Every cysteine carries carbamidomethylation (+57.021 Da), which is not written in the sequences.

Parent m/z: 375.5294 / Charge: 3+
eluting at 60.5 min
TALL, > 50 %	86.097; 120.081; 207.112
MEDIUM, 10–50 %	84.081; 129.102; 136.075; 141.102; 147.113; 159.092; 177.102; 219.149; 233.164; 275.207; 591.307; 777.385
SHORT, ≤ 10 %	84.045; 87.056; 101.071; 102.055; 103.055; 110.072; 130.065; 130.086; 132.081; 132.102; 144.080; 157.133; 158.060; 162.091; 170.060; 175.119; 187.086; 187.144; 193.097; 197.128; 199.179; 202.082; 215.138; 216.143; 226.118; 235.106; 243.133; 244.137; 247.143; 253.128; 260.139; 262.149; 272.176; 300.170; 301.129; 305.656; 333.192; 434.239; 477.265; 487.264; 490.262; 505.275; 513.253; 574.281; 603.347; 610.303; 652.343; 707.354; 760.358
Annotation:
84.081 imm. K-NH3
86.097 imm. L/I
87.056 imm. N
120.081 imm. F
129.102 y1-H2O
130.086 y1-NH3
147.113 y1
159.092 imm. W
202.082 NS internal
207.112 a2
235.106 b2
272.176 IW-CO internal
275.207 y2
300.170 IW internal
301.129 WN internal
477.265 y4
574.281 y5-NH3
591.307 y5
760.358 y6-NH3
777.385 y6
Plausible peptides:
#1 SFIWNSDKK (0.99)
PTMs: none
Monoisotopic mass: 1123.5662 Da
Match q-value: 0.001
Protein: Sodium/potassium-transporting ATPase subunit beta (atp1b1a, Q6NYH5)
Position in protein: 13-21
Stretches of unproven order: S1-F2, S6-D7

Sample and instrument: The sample derives from Danio rerio. Proteins were cut into peptides with trypsin. Source instrument: Q Exactive.